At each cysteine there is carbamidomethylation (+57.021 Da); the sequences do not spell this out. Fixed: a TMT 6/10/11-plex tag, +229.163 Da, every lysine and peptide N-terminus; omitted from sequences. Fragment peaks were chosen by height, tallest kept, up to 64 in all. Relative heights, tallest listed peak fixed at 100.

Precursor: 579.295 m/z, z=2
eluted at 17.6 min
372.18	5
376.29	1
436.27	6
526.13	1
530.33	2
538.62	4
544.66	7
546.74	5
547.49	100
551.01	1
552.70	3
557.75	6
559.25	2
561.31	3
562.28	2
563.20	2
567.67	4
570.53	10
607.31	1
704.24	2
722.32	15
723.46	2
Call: TYLDM[Oxidation]NR - 90%
Mods: oxidation on M5 | Formula: C46[13C]4H81N12[15N]O16S | Calculated monoisotopic mass: 1156.5749 Da | Bonds covered: 1 of 6 | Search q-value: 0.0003 | Protein: Vacuolar protein sorting-associated protein 18 homolog (VPS18, Q9P253) | Position in protein: 401-407 | Neutral mass: 1156.575 Da
Ion assignments:
436.27 y3
570.53 precursor-H2O++
722.32 b4
723.46 b4 isotope

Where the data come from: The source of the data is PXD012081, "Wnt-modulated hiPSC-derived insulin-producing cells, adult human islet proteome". The material is from Homo sapiens. Digestion: trypsin. Spectra from Orbitrap Fusion, fragmentation method CID. The fragment scans are low resolution (about ±0.5 m/z).